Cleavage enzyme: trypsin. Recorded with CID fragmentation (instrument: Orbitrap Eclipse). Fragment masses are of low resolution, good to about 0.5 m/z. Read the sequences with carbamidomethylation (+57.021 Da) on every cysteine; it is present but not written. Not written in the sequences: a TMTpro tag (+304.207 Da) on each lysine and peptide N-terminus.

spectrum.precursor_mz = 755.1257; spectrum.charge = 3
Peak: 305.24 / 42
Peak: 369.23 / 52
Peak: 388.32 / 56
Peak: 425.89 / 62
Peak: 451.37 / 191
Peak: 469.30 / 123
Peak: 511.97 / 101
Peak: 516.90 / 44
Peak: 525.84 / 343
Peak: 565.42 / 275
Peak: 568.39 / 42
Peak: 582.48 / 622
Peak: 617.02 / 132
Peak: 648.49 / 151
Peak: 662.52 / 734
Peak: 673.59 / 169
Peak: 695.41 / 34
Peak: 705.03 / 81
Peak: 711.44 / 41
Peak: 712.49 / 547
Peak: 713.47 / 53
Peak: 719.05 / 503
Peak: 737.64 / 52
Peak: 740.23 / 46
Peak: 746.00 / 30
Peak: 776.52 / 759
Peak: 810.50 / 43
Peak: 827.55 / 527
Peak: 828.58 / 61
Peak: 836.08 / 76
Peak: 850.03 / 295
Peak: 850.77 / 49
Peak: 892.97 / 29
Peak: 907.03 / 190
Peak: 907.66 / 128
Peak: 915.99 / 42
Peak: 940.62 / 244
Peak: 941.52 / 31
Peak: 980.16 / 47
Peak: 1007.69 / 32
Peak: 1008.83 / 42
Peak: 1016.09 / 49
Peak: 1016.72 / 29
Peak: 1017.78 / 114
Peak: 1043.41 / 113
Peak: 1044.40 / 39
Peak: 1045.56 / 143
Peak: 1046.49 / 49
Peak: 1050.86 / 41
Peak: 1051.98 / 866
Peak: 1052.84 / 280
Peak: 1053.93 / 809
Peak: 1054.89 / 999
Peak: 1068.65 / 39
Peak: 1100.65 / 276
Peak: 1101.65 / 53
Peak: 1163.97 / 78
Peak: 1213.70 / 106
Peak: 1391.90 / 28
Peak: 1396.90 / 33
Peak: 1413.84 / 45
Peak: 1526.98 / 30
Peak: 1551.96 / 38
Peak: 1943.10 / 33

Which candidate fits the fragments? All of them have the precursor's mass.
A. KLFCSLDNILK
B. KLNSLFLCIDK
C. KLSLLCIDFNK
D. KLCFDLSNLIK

KLSLLCIDFNK, listed as C. How many b and y ions match? 8 for A, 12 for B, 24 for C and 8 for D.

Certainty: 0.99
Identified fragments:
369.23 → b1++
425.89 → b2++
451.37 → y1
469.30 → b3++
525.84 → b4++
565.42 → y2
582.48 → b5++
662.52 → b6++
695.41 → y3-NH3
712.49 → y3
713.47 → y3 isotope
719.05 → b7++
737.64 → b1
776.52 → b8++
810.50 → y4-NH3
827.55 → y4
828.58 → y4 isotope
850.03 → b9++
850.77 → b2
907.03 → b10++
940.62 → y5
941.52 → y5 isotope
1050.86 → b4
1100.65 → y6
1101.65 → y6 isotope
1163.97 → b5
1213.70 → y7
1396.90 → y9-NH3
1413.84 → y9
1526.98 → y10
1551.96 → b8